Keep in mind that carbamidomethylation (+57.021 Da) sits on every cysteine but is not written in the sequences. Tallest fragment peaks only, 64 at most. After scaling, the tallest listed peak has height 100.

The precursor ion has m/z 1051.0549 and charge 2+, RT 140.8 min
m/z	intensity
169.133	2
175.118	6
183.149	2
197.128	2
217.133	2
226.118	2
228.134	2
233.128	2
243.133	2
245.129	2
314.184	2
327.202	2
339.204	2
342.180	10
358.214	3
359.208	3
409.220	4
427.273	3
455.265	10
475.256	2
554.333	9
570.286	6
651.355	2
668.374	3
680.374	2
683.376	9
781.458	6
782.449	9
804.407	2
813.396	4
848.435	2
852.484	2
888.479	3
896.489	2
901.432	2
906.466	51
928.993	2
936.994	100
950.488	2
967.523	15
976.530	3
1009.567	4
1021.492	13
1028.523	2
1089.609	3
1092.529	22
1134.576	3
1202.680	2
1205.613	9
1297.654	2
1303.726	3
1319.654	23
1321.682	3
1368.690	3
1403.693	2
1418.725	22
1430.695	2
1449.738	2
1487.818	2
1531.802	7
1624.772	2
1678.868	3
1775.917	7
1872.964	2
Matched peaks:
175.118: y1
217.133: PF-CO internal
228.134: NL internal
245.129: PF internal
327.202: IVN internal
342.180: PPF internal
358.214: PFI internal
409.220: y3
455.265: PPFI internal
554.333: PPFIV internal
570.286: b5
668.374: PPFIVN internal
680.374: y6
683.376: b6
782.449: b7
888.479: y16²⁺
896.489: b8
906.466: y8
936.994: y17²⁺
1009.567: b9
1021.492: y9
1092.529: y10
1205.613: y11
1319.654: y12
1403.693: b13-H2O
1418.725: y13
1531.802: y14
1678.868: y15
1775.917: y16
1872.964: y17
Shortlist:
- LDPPFIVNLADPEATVYAR 0.99
Formula: C97H149N23O29
Explained intensity: 79%
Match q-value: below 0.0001
Source protein: Flagellar protein FliL (fliL, O67712)
Position in protein: 65-83
Taxon: Aquifex aeolicus
Residues whose order the peaks leave open: L1-D2, P12-E13, A14-V16, Y17-A18

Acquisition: In terms of species, the sample is from Aquifex aeolicus. Conditions of this sample: strain: VF5; material: cells; medium: SME mineral medium with thiosulfate under H2/CO2; time: late exponential phase; extract: total protein extract (5% SDS), S-Trap digestion. Cleavage enzyme: trypsin. Mass spectrometer: Q Exactive. Fragmentation method: HCD.